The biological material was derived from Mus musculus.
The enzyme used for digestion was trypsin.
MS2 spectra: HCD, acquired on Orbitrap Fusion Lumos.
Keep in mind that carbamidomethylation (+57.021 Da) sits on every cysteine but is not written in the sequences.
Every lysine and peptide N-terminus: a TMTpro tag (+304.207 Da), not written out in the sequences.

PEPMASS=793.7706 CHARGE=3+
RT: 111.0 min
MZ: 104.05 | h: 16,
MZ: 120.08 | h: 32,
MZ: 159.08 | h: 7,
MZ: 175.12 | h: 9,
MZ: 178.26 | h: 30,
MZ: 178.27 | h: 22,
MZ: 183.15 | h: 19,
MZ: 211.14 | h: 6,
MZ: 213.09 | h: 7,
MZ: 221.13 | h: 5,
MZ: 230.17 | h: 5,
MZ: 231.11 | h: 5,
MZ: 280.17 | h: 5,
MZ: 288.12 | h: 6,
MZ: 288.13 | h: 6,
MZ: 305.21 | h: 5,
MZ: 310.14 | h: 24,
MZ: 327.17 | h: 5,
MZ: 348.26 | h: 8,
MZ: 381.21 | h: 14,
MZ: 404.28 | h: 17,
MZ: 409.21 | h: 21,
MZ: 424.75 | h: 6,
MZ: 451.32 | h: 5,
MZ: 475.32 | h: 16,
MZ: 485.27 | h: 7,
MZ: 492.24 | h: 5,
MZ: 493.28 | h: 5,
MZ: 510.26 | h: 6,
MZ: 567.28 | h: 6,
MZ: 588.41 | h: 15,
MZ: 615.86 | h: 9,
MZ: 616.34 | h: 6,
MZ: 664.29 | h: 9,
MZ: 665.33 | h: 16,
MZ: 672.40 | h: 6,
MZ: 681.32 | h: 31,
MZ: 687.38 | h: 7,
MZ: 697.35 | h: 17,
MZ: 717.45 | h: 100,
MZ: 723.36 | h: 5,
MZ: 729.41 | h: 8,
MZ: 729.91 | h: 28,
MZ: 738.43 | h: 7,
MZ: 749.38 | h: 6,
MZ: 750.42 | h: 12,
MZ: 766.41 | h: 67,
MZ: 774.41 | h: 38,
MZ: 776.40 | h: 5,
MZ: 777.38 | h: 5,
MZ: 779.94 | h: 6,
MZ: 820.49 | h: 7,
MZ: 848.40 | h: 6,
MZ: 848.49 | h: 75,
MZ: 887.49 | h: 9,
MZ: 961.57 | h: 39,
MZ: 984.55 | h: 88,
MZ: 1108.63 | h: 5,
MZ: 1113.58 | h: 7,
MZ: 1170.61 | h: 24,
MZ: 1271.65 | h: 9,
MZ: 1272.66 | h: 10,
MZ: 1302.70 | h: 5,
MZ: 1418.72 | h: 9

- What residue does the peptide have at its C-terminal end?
  Arginine [R].

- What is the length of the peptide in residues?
  It contains 19 residues.

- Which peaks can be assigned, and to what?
  175.12 y1; 616.34 y5; 687.38 y6; 774.41 y7; 887.49 y8; 984.55 y9; 1113.58 y10; 1170.61 y11; 1271.65 y12; 1418.72 y13; 766.41 y14^2+; 404.28 b1; 475.32 b2; 588.41 b3; 717.45 b4; 848.49 b5; 961.57 b6; 1108.63 b7; 820.49 a5; 159.08 int. TG; 183.15 int. PI-CO; 211.14 int. PI; 288.12 int. TGE; 104.05 Imm-M; 120.08 Imm-F; 305.21 whole tag; 1272.66 y12 M+1

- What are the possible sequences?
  {"VALEMLFTGEPISAQEALR": 0.99}

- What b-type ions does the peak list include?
  b1, b2, b3, b4, b5, b6 and b7.

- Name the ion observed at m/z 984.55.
  You are looking at y9 at m/z 984.55, which corresponds to the last 9 residues (PISAQEALR), charge 1+.

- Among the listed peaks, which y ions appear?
  y1, y5, y6, y7, y8, y9, y10, y11, y12, y13 and y14.